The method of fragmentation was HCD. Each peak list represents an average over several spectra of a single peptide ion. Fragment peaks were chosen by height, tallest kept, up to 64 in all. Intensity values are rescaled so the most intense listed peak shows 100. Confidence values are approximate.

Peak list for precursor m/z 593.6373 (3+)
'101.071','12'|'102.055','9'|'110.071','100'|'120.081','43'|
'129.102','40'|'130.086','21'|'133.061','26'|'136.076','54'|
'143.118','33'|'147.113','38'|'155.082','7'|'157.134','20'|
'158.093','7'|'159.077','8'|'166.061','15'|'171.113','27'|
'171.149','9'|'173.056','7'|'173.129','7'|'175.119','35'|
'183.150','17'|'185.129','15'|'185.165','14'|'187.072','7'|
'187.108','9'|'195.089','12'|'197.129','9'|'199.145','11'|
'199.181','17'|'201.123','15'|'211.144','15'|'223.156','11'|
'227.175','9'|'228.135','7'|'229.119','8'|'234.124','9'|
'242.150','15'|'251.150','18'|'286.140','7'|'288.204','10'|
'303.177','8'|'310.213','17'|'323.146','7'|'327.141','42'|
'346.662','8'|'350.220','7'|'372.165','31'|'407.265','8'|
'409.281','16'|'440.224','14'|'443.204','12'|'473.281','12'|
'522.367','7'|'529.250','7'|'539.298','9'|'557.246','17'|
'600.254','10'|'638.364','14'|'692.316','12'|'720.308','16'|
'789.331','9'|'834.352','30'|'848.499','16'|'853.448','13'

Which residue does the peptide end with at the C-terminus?
Asparagine, N.

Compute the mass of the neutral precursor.
1777.890 Da. Working: subtract the proton mass 1.00728 from the m/z, then multiply by 3.

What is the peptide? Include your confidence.
YAHAGGYNPPIVVIHGN (near certain, 99%)

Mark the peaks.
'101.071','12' none|'102.055','9' none|'110.071','100' imm. H|'120.081','43' none|
'129.102','40' none|'130.086','21' none|'133.061','26' y1+|'136.076','54' imm. Y|
'143.118','33' none|'147.113','38' none|'155.082','7' none|'157.134','20' none|
'158.093','7' none|'159.077','8' none|'166.061','15' none|'171.113','27' none|
'171.149','9' none|'173.056','7' y2-NH3+|'173.129','7' none|'175.119','35' none|
'183.150','17' none|'185.129','15' none|'185.165','14' none|'187.072','7' none|
'187.108','9' none|'195.089','12' none|'197.129','9' none|'199.145','11' none|
'199.181','17' none|'201.123','15' none|'211.144','15' none|'223.156','11' none|
'227.175','9' none|'228.135','7' none|'229.119','8' none|'234.124','9' none|
'242.150','15' none|'251.150','18' none|'286.140','7' none|'288.204','10' none|
'303.177','8' none|'310.213','17' int. PIV|'323.146','7' int. HAGG|'327.141','42' y3+|
'346.662','8' none|'350.220','7' int. VIH|'372.165','31' b3+|'407.265','8' int. PPIV|
'409.281','16' int. PIVV|'440.224','14' y4+|'443.204','12' b4+|'473.281','12' y9++|
'522.367','7' int. PIVVI|'529.250','7' a6+|'539.298','9' y5+|'557.246','17' b6+|
'600.254','10' none|'638.364','14' y6+|'692.316','12' a7+|'720.308','16' b7+|
'789.331','9' none|'834.352','30' b8+|'848.499','16' y8+|'853.448','13' none

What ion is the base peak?
Identity of m/z 110.071: imm. H - the immonium ion of histidine.

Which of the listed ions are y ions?
y1, y3, y4, y5, y6, y8 and y9.